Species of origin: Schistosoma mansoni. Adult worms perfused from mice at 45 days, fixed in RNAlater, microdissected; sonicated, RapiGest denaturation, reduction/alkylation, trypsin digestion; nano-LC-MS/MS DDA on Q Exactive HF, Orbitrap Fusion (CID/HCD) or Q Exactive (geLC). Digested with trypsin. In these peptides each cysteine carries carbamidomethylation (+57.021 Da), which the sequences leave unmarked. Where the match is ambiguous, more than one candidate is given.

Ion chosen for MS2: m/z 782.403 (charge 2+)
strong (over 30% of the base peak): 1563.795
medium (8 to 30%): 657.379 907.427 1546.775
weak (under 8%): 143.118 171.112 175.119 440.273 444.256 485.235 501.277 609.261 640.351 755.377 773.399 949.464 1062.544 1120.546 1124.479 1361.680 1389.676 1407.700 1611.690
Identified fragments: precursor 1563.80, y6 657.38, b9 907.43, y4 444.26, y9-NH3 949.46, y1 175.12, b14 1389.68, b11 1120.55, y6-NH3 640.35, a2 143.12, y10-NH3 1062.54, y7-NH3 755.38, b5 485.24, b2 171.11, precursor-H2O 2+ 773.40
Best hit: GIQGEIGHDGRP[Oxidation]GVR [tentative, 40%]; else other [tentative, 60%]